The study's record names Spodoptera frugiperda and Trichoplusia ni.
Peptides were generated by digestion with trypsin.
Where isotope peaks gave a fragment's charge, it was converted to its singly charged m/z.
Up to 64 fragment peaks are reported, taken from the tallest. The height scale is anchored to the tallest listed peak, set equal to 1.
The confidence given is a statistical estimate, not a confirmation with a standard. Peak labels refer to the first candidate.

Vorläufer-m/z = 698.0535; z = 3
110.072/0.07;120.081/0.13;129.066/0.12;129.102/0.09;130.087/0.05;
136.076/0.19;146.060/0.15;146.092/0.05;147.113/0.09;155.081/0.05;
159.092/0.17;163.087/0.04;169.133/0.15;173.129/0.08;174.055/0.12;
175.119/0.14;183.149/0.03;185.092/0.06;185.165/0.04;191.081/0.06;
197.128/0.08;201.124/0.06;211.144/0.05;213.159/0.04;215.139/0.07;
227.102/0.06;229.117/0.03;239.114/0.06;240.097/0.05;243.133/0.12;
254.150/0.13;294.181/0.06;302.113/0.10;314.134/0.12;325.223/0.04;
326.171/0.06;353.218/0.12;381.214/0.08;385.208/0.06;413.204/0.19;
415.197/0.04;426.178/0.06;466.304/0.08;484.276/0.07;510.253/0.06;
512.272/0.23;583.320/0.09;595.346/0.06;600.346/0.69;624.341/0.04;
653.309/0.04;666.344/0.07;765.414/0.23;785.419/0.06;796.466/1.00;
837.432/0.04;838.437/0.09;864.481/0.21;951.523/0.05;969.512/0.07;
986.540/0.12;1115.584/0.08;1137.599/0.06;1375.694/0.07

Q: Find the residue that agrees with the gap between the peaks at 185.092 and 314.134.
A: The peaks are 129.042 apart, matching glutamate (E) with residue mass 129.043.

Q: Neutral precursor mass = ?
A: The neutral mass is 2091.139 Da, from (m/z − 1.00728) × 3.

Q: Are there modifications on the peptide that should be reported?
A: Yes, report oxidation to kynurenine on W12.

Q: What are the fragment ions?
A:
y1	175.119
y5	600.346
y7	796.466
y8	986.540
y9	1115.584
b2	185.092
b3	314.134
b4	413.204
b5	512.272
b7	666.344
b8	765.414
b9	864.481
y5-NH3	583.320
y8-NH3	969.512
a4	385.208
a5	484.276
PG internal	155.081
VP-CO internal	169.133
TV-CO internal	173.129
VL-CO internal	185.165
VP internal	197.128
TV internal	201.124
VL internal	213.159
LE-CO internal	215.139
PE internal	227.102
EV internal	229.117
LE internal	243.133
VPG internal	254.150
PVP internal	294.181
PEV internal	326.171
VVPG internal	353.218
PGVVL internal	466.304
PGVVLE internal	595.346
imm W	159.092

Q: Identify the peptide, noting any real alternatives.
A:
#1 SPEVVPGVVLEW(+3.99)PVPTVQR - highly likely, 90%

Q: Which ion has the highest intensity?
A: Ion y7 is the peak at m/z 796.466: the last 7 residues (PVPTVQR), charge 1+.